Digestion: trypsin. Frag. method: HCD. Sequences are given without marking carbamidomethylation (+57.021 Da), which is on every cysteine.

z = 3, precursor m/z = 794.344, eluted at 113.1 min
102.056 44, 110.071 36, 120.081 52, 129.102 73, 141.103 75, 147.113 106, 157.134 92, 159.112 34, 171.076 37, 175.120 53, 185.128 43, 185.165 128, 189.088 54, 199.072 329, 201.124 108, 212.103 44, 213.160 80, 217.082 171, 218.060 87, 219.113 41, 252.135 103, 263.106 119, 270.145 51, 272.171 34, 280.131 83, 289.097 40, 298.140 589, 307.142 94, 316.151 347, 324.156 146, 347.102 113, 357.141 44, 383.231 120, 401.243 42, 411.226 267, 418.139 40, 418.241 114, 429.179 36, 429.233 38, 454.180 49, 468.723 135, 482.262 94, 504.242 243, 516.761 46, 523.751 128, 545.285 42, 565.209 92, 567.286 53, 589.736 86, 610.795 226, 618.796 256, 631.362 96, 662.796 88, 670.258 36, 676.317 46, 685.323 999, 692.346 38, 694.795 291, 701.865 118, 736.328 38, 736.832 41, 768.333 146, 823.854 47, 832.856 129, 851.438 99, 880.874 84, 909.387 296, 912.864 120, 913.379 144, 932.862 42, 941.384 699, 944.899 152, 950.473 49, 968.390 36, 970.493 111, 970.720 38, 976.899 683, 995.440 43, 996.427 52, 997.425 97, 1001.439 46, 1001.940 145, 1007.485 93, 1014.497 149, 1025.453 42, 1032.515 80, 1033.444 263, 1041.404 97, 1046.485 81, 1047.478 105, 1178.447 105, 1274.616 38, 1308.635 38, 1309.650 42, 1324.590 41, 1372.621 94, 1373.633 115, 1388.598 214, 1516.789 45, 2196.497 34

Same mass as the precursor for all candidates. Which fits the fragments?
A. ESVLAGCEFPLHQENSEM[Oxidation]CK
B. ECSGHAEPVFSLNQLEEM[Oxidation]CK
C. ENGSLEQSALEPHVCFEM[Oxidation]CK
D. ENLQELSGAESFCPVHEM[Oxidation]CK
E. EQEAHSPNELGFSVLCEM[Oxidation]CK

Best fit: A

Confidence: 99%
Fragment annotation: 941.384 y15++; 976.899 y16++; 298.140 b3-H2O+; 316.151 b3+; 199.072 b2-H2O+; 909.387 y15-CH4SO++; 694.795 y11++; 411.226 b4-H2O+; 1033.444 y17++; 1388.598 y11+; 217.082 b2+; 944.899 y16-CH4SO++; 768.333 y12++; 832.856 y13++; 185.165 int. VL-CO; 912.864 y14++; 347.102 int. GCE; 147.113 y1+; 1178.447 y9+; 1041.404 y8+; 482.262 b5-H2O+; 307.142 y2+; 157.134 int. LA-CO; 565.209 y4-H2O+; 218.060 int. GC; 589.736 y9++; 880.874 y14-CH4SO++; 213.160 int. VL; 129.102 y1-H2O+; 189.088 a2+; 120.081 Imm-F; 454.180 y3+; 823.854 y13-H2O++; 1001.439 y17-CH4SO++; 102.056 a1+; 185.128 int. LA; 932.862 y15-NH3++; 401.243 a4+; 1324.590 y11-CH4SO+; 418.139 int. AGCE; 289.097 int. AGC; 429.233 b4+; 110.071 Imm-H; 670.258 y5+; 968.390 y16-NH3++